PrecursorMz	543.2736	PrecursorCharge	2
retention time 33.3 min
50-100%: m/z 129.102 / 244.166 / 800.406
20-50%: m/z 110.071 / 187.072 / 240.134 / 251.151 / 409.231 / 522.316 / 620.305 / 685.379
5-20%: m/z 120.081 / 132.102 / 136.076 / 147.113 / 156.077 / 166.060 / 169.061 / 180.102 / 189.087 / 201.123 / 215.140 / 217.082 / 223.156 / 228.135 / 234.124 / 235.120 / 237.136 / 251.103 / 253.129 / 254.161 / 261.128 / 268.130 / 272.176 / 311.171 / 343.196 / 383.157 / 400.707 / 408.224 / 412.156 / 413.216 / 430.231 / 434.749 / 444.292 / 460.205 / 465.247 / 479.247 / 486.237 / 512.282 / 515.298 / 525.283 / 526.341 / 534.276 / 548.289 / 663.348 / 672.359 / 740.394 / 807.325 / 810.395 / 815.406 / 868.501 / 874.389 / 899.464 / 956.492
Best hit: EGVDYIRPH
Reliability: 99%
PTMs: none
Formula: C48H72N14O15
Calculated mass: 1084.5302 Da
Explained intensity: 44%
Cleavages seen: 8 of 8
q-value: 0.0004
Protein match: Proteasome subunit beta (psmb13a, Q1LWY1)
Taxon: Danio rerio
Stretches of unproven order: none
What each peak is:
m/z 110.071: imm H
m/z 136.076: imm Y
m/z 156.077: y1
m/z 169.061: b2-H2O
m/z 187.072: b2
m/z 235.120: y2-H2O
m/z 253.129: y2
m/z 254.161: int. RP
m/z 268.130: b3-H2O
m/z 343.196: y5++
m/z 383.157: b4-H2O
m/z 400.707: y6++
m/z 409.231: y3
m/z 522.316: y4
m/z 685.379: y5
m/z 800.406: y6
m/z 815.406: b7-H2O
m/z 956.492: y8

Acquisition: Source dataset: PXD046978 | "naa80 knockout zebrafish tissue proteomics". Sample organism: Danio rerio. Conditions of this sample: material: gut; genotype: wild type. The digestion used trypsin. Recorded with HCD fragmentation (instrument: Orbitrap Exploris 480).